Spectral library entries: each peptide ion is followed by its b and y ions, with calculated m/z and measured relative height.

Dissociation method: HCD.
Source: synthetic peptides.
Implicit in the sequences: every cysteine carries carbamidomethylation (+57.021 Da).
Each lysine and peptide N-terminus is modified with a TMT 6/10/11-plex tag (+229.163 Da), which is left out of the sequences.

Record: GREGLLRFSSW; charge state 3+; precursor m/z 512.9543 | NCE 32
<pre>
"205.0972","100" (y1)
"222.1500","36" (b2 2+)
"286.6713","28" (b3 2+)
"292.1292","64" (y2)
"315.1821","6" (b4 2+)
"371.7241","14" (b5 2+)
"428.2661","19" (b6 2+)
"506.3167","17" (b7 2+)
"572.3354","11" (b3)
"579.8509","6" (b8 2+)
"623.3669","11" (b9 2+)
"625.8356","6" (y10 2+)
"629.3568","6" (b4)
"666.8829","31" (b10 2+)
"682.3307","31" (y5)
"795.4148","42" (y6)
"908.4988","19" (y7)
"965.5203","44" (y8)
"1094.5629","22" (y9)
</pre>

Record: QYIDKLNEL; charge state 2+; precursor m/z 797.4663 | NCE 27
<pre>
"358.2288","47" (b1)
"488.2715","2" (y4)
"521.2921","21" (b2)
"553.8342","19" (b5 2+)
"610.3762","35" (b6 2+)
"634.3762","14" (b3)
"667.3976","42" (b7 2+)
"731.9189","100" (b8 2+)
"749.4031","72" (b4)
"845.5294","57" (y5)
"960.5563","13" (y6)
"1073.6404","7" (y7)
"1219.7451","2" (b6)
"1236.7037","16" (y8)
</pre>

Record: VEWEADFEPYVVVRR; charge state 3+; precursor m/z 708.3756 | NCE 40
<pre>
"175.1190","55" (y1)
"265.1821","3" (y4 2+)
"314.7163","3" (y5 2+)
"329.2386","20" (b1)
"331.2201","3" (y2)
"396.2480","4" (y6 2+)
"430.2885","11" (y3)
"444.7743","56" (y7 2+)
"458.2812","41" (b2)
"509.2956","4" (y8 2+)
"529.3569","10" (y4)
"582.8298","16" (y9 2+)
"628.4253","10" (y5)
"644.3605","33" (b3)
"675.8619","4" (y11 2+)
"773.4031","45" (b4)
"791.4886","8" (y6)
"833.4229","3" (y13 2+)
"844.4402","15" (b5)
"888.5414","23" (y7)
"897.9441","3" (y14 2+)
"959.4672","100" (b6)
"975.0040","2" (b14 2+)
"1017.5840","2" (y8)
"1106.5356","14" (b7)
"1164.6523","3" (y9)
"1235.5781","14" (b8)
</pre>

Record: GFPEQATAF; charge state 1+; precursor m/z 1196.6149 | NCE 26
<pre>
"287.1917","9" (b1)
"434.2601","70" (b2)
"531.3129","3" (b3)
"660.3555","45" (b4)
"763.3621","31" (y7)
"788.4140","68" (b5)
"859.4511","74" (b6)
"910.4305","12" (y8)
"960.4988","87" (b7)
"1031.5359","100" (b8)
</pre>

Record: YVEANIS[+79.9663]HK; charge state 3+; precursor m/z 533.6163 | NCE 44
<pre>
"257.1710","22" (y2 2+)
"340.6701","1" (y3 2+)
"376.2757","100" (y1)
"393.2336","58" (b1)
"492.3019","50" (b2)
"513.3347","23" (y2)
"621.3445","82" (b3)
"692.3817","42" (b4)
"806.4246","30" (b5)
"919.5087","2" (b6)
</pre>

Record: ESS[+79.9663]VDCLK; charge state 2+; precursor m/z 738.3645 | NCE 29
<pre>
"359.2128","56" (b1)
"376.2757","67" (y1)
"446.2448","31" (b2)
"489.3598","15" (y2)
"649.3904","100" (y3)
"764.4174","25" (y4)
"827.3386","28" (b5)
"863.4858","41" (y5)
"1100.4532","17" (b7)
</pre>

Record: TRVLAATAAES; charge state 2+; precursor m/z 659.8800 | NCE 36
<pre>
"106.0499","5" (y1)
"235.0925","6" (y2)
"306.1296","2" (y3)
"385.7579","5" (b5 2+)
"421.2765","11" (b6 2+)
"471.8003","55" (b7 2+)
"487.3190","3" (b2)
"507.3189","100" (b8 2+)
"542.8375","82" (b9 2+)
"586.3874","2" (b3)
"607.3588","59" (b10 2+)
"699.4715","2" (b4)
"770.5086","4" (b5)
"841.5457","8" (b6)
"942.5934","10" (b7)
"1013.6305","15" (b8)
"1084.6676","9" (b9)
</pre>

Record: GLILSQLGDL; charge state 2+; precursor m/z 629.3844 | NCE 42
<pre>
"132.1019","13" (y1)
"247.1288","9" (y2)
"287.1917","8" (b1)
"304.1503","2" (y3)
"400.2757","51" (b2)
"513.3598","100" (b3)
"626.4438","44" (b4)
"713.4759","24" (b5)
"841.5345","19" (b6)
"954.6185","1" (b7)
"1126.6670","2" (b9)
</pre>

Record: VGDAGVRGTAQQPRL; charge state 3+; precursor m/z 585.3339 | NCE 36
<pre>
"329.2386","5" (b1)
"385.2558","7" (y3)
"386.2601","3" (b2)
"442.7612","8" (b7 2+)
"471.2719","1" (b8 2+)
"501.2870","76" (b3)
"513.3143","3" (y4)
"513.7938","2" (y9 2+)
"521.7958","2" (b9 2+)
"557.3143","7" (b10 2+)
"572.3242","3" (b4)
"621.3436","13" (b11 2+)
"627.3573","100" (y12 2+)
"629.3456","15" (b5)
"641.3729","4" (y5)
"684.8707","1" (y13 2+)
"685.3729","17" (b12 2+)
"712.4100","4" (y6)
"713.3815","7" (y14 2+)
"728.4140","4" (b6)
"733.8993","1" (b13 2+)
"813.4577","2" (y7)
"870.4792","9" (y8)
</pre>